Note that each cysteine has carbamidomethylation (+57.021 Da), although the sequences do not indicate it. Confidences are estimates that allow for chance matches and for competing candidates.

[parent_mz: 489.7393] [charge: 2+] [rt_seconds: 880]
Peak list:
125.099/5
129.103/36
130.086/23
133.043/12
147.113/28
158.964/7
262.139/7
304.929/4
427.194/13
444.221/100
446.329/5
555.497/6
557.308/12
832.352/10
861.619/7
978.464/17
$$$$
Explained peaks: y1-H2O = 129.103; y1-NH3 = 130.086; C(cam) immonium = 133.043; y1 = 147.113; y2 = 262.139; b4-NH3 = 427.194; b4 = 444.221; b5 = 557.308; b7 = 832.352; prec = 978.464
Best match: RTADICDK
Match probability: 98%
Mods: only the fixed ones
Calculated monoisotopic mass: 977.4600 Da
Precursor error: +4.1 ppm
Explained intensity: 88%
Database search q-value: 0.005
Protein match: Glycerol kinase (glpK, A0A0B7GW15)
Location: 106-113
Precursor neutral mass: 977.464 Da
Order not shown by the fragments: R1-D4

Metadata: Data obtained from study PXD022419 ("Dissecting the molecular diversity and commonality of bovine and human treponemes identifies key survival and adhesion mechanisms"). The enzyme used for digestion was trypsin. The data come from Q Exactive.